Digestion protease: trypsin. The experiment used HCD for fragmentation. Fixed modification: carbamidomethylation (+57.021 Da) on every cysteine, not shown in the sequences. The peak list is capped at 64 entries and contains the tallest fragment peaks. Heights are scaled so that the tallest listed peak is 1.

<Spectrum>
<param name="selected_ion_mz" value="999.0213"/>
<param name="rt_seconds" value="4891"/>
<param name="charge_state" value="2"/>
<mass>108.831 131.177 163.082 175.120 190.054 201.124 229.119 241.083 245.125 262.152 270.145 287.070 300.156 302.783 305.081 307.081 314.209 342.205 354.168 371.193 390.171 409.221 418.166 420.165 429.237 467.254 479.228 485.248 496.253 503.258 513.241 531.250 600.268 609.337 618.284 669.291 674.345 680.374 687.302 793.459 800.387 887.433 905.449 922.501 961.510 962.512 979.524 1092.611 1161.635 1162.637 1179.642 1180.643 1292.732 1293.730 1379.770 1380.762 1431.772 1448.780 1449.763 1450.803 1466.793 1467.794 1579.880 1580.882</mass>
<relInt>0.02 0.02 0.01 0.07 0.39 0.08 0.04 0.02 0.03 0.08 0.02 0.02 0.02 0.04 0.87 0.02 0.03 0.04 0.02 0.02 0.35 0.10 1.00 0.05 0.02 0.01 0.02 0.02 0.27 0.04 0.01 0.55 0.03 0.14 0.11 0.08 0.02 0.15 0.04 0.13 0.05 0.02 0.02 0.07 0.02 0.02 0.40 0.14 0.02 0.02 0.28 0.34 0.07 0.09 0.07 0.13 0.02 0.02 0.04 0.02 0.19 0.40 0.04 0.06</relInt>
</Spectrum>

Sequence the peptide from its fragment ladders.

Since the precursor at m/z 999.0213 has charge 2+, its neutral mass is 1996.028 Da.

The y ladder begins at 19.018 (water plus a proton) and is read from the C-terminus:
y1 175.120: +156.102 = R
y2 262.152: +87.032 = S
y3 409.221: +147.069 = F
y4 496.253: +87.032 = S
y5 609.337: +113.084 = L/I
y6 680.374: +71.037 = A
y7 793.459: +113.085 = L/I
y8 922.501: +129.042 = E
y9 979.524: +57.023 = G
y10 1092.611: +113.087 = L/I
y11 1179.642: +87.031 = S
y12 1292.732: +113.090 = L/I
y13 1379.770: +87.038 = S
y14 1466.793: +87.023 = S
y15 1579.880: +113.087 = L/I
Delta mass, final y ion to intact peptide (MH+): 417.16 = a gap, not read here

From a start of one proton (1.007), the b ions read from the N-terminal end:
b1 190.054: +189.047 = M(+15.99) with the terminal +42.01
b2 305.081: +115.027 = D
b3 418.166: +113.085 = L/I
b4 531.250: +113.084 = L/I
b5 618.284: +87.034 = S

Record: peptide (ac)-M(ox)DLISSLSLGELALSFSR, matched; mass 1996.019 Da, calculated. Telling L from I takes more than these masses.

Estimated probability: 99%
Fragment ions: 175.120 [y1 +R], 262.152 [y2 +S], 409.221 [y3 +F], 496.253 [y4 +S], 609.337 [y5 +L], 680.374 [y6 +A], 793.459 [y7 +L], 922.501 [y8 +E], 979.524 [y9 +G], 1092.611 [y10 +L], 1179.642 [y11 +S], 1292.732 [y12 +L], 1379.770 [y13 +S], 1466.793 [y14 +S], 1579.880 [y15 +I], 190.054 [b1 +(ac)-M(ox)], 305.081 [b2 +D], 418.166 [b3 +L], 531.250 [b4 +I], 618.284 [b5 +S], 245.125 [y2-NH3], 479.228 [y4-NH3], 961.510 [y9-H2O], 1161.635 [y11-H2O], 1448.780 [y14-H2O], 1449.763 [y14-NH3], 241.083 [b2-CH4SO], 287.070 [b2-H2O], 354.168 [b3-CH4SO], 467.254 [b4-CH4SO], 513.241 [b4-H2O], 600.268 [b5-H2O], 687.302 [b6-H2O], 800.387 [b7-H2O], 390.171 [a3], 503.258 [a4], 201.124 [internal-IS], 229.119 [internal-DL], 300.156 [internal-LGE], 314.209 [internal-LIS], 342.205 [internal-DLI], 371.193 [internal-GELA], 429.237 [internal-DLIS], 962.512 [y9-H2O+i], 1162.637 [y11-H2O+i], 1180.643 [y11+i], 1293.730 [y12+i], 1580.882 [y15+i]